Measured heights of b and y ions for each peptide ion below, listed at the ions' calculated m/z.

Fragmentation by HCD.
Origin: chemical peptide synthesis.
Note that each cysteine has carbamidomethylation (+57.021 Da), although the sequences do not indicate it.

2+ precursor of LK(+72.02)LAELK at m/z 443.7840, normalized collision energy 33
(147.113,30.8%) [y1]
(260.197,49.1%) [y2]
(314.207,31.8%) [b2]
(389.239,6.6%) [y3]
(427.292,5.4%) [b3]
(460.277,13.4%) [y4]
(498.329,3.1%) [b4]
(573.361,37.5%) [y5]
(627.371,5.4%) [b5]
(773.477,100.0%) [y6]

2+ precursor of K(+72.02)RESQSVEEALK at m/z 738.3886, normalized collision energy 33
(147.113,84.3%) [y1]
(260.197,58.2%) [y2]
(331.234,32.2%) [y3]
(357.224,5.4%) [b2]
(394.698,6.2%) [b6²⁺]
(444.233,10.5%) [b7²⁺]
(460.277,18.9%) [y4]
(486.267,5.3%) [b3]
(508.754,39.7%) [b8²⁺]
(573.275,40.0%) [b9²⁺]
(589.319,13.7%) [y5]
(608.794,8.6%) [b10²⁺]
(665.336,4.8%) [b11²⁺]
(688.388,3.8%) [y6]
(701.358,16.1%) [b5]
(775.420,6.8%) [y7]
(788.390,31.3%) [b6]
(887.458,49.7%) [b7]
(990.510,5.6%) [y9]
(1016.501,55.0%) [b8]
(1119.553,12.2%) [y10]
(1145.543,72.9%) [b9]
(1216.580,100.0%) [b10]
(1329.664,55.5%) [b11]

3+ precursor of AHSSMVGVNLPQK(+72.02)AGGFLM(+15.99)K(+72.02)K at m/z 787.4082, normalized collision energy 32
(105.055,1.4%) [b2²⁺]
(147.113,24.7%) [y1]
(209.103,29.9%) [b2]
(296.135,7.5%) [b3]
(307.142,1.7%) [b6²⁺]
(335.652,13.0%) [b7²⁺]
(347.229,26.5%) [y2]
(383.167,18.7%) [b4]
(385.187,5.1%) [b8²⁺]
(434.733,6.6%) [y7²⁺]
(442.208,11.2%) [b9²⁺]
(470.252,5.0%) [y8²⁺]
(494.264,17.2%) [y3]
(498.750,12.7%) [b10²⁺]
(514.208,23.3%) [b5]
(570.310,8.6%) [y9²⁺]
(607.348,17.9%) [y4]
(613.276,47.8%) [b6]
(634.339,6.5%) [y10²⁺]
(670.298,43.4%) [b7]
(682.866,63.4%) [y11²⁺]
(711.364,9.5%) [b13²⁺]
(739.408,4.9%) [y12²⁺]
(754.417,4.2%) [y5]
(769.366,50.2%) [b8]
(811.438,28.0%) [y6]
(868.460,95.4%) [y7]
(883.409,100.0%) [b9]
(939.497,63.0%) [y8]
(996.493,82.9%) [b10]
(1093.546,1.2%) [b11]
(1139.613,22.2%) [y9]
(1221.604,15.1%) [b12]
(1267.672,0.6%) [y10]
(1364.724,36.4%) [y11]
(1421.721,2.0%) [b13]
(1477.808,1.0%) [y12]

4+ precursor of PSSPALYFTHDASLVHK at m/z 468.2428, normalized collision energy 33
(147.113,43.4%) [y1]
(185.092,15.6%) [b2]
(272.124,43.1%) [b3]
(284.172,51.5%) [y2]
(369.177,15.9%) [b4]
(383.240,13.6%) [y3]
(385.537,2.3%) [y10³⁺]
(440.214,100.0%) [b5]
(453.743,56.6%) [y8²⁺]
(496.324,6.9%) [y4]
(504.267,39.8%) [y9²⁺]
(553.298,20.5%) [b6]
(577.801,39.7%) [y10²⁺]
(583.356,8.4%) [y5]
(654.393,14.8%) [y6]
(659.333,21.7%) [y11²⁺]
(715.875,2.4%) [y12²⁺]
(716.361,3.4%) [b7]
(744.362,2.3%) [b14²⁺]
(751.394,6.2%) [y13²⁺]
(769.420,41.3%) [y7]
(906.479,22.4%) [y8]
(1007.527,17.2%) [y9]
(1154.595,2.4%) [y10]

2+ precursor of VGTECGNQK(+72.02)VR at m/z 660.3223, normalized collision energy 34
(157.097,13.8%) [b2]
(175.119,35.7%) [y1]
(258.145,32.8%) [b3]
(274.187,23.3%) [y2]
(358.706,0.5%) [y5²⁺]
(387.187,5.1%) [b4]
(387.217,0.7%) [y6²⁺]
(474.303,28.9%) [y3]
(523.732,0.8%) [b9²⁺]
(602.362,23.3%) [y4]
(610.788,2.4%) [y10²⁺]
(716.405,18.0%) [y5]
(718.282,0.4%) [b7]
(773.426,100.0%) [y6]
(846.341,0.7%) [b8]
(1046.457,0.5%) [b9]
(1062.500,18.2%) [y8]
(1220.569,11.8%) [y10]